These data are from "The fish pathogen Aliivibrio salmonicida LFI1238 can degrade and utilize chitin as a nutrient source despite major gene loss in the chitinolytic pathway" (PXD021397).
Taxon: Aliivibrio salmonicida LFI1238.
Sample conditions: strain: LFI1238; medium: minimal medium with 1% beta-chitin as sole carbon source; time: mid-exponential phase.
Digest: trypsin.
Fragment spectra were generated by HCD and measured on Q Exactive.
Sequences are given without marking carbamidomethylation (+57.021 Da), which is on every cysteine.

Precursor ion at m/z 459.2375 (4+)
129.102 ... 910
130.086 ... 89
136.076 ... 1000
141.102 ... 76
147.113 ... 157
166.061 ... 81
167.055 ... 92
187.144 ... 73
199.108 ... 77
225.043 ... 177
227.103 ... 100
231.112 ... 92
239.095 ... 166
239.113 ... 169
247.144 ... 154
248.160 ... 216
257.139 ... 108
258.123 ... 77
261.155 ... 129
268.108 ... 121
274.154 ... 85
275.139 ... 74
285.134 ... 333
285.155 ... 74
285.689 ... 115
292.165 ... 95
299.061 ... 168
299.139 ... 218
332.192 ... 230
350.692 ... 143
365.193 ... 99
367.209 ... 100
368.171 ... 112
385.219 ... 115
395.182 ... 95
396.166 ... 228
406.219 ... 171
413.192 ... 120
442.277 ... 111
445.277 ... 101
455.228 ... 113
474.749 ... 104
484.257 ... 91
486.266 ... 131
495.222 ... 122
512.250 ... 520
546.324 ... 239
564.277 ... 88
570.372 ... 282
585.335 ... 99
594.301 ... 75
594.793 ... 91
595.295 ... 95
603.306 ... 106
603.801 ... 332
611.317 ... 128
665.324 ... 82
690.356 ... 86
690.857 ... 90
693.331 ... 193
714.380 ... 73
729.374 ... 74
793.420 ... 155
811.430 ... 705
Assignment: KYYGVQFHPEVTHTK
Certainty: 0.99
Modified residues: none
Matched intensity: 64%
Bonds covered: 12 of 14
Protein: GMP synthase [glutamine-hydrolyzing] (guaA, B6EGZ6)
Species: Aliivibrio salmonicida
Explained peaks:
ion	m/z
y1	147.113
y2	248.160
y3	385.219
y4	486.266
y5	585.335
y6	714.380
y7	811.430
y7^2+	406.219
y8^2+	474.749
y12^2+	690.356
b2	292.165
b3	455.228
b4	512.250
b5	611.317
y1-18	129.102
y1-17	130.086
y3-18	367.209
y7-18	793.420
y10-18^2+	603.306
y10-17^2+	603.801
b2-18	274.154
b2-17	275.139
b4-17	495.222
a4	484.257
internal PE-28	199.108
internal PE	227.103
internal TH	239.113
internal FH-28	257.139
internal FH	285.134
internal GVQ	285.155
internal QFH	413.192
internal PEVTH	564.277
internal PEVTHT	665.324
Y immonium	136.076
y12^2+ 13C	690.857
Further peaks fit a co-eluting peptide: HKVEAYVTIAGGK/3 at m/z 458.26, with y3 261.155, y4 332.192, y5 445.277, y6 546.324